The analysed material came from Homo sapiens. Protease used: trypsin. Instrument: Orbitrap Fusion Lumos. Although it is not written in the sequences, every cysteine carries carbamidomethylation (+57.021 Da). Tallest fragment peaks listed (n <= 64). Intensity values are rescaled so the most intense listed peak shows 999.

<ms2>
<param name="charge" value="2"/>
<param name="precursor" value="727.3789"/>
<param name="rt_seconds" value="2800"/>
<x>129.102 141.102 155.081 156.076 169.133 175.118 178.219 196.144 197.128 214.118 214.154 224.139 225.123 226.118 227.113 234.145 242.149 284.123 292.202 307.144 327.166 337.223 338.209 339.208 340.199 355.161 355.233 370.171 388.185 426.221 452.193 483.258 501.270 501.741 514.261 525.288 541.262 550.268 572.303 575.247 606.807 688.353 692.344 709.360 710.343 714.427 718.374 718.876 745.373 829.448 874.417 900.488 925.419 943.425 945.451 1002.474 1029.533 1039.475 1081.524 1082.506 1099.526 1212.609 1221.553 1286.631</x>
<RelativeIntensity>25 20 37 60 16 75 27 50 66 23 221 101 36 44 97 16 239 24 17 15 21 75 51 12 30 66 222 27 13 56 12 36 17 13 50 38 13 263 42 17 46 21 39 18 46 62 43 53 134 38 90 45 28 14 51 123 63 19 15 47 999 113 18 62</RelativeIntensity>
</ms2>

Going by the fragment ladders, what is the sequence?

The neutral mass is 1452.743 Da for the 2+ precursor at m/z 727.3789.

Series: y; read from: C-terminus; start: water plus a proton (19.018):
y1 175.118: +156.100 = R
y? 426.221: +251.103 = perhaps H + N (order unknown)
y? 525.288: +99.067 = V
y? 688.353: +163.065 = Y
y? 745.373: +57.020 = G
y? 874.417: +129.044 = E
y? 945.451: +71.034 = A
y? 1002.474: +57.023 = G
y? 1099.526: +97.052 = P
y? 1212.609: +113.083 = L/I
Whole peptide (MH+) minus the last y ion: 241.14 = perhaps L/I + Q (order unknown)

Take a proton (1.007) as the start and read the b series from the N-terminus:
b2 242.149: +241.142 = perhaps L/I + Q (order unknown)
b3 355.233: +113.084 = L/I

Sequence with mass gaps: <241.142>LPGAEGYV<251.103>R. Any L could be I.

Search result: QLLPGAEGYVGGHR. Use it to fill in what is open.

Gap 241.142 -> QL (241.143)
Gap 251.103 -> GGH (251.102)
Its calculated mass is 1452.747 Da, and the precursor gives 1452.743.

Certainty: very strong, 99%
Interpreted peaks:
- int PG, 155.081
- y1, 175.118
- int VGG, 214.118
- a2, 214.154
- b2-18, 224.139
- b2-17, 225.123
- int PGA, 226.118
- b2, 242.149
- b3-18, 337.223
- b3-17, 338.209
- int PGAE, 355.161
- b3, 355.233
- y4, 426.221
- y10^2+, 501.741
- y5, 525.288
- y11-18^2+, 541.262
- y11^2+, 550.268
- int PGAEGY, 575.247
- y12^2+, 606.807
- y6, 688.353
- prec-18^2+, 718.374
- prec-18^2+ M+1, 718.876
- y7, 745.373
- y8, 874.417
- y9, 945.451
- y10, 1002.474
- y11-18, 1081.524
- y11-17, 1082.506
- y11, 1099.526
- y12, 1212.609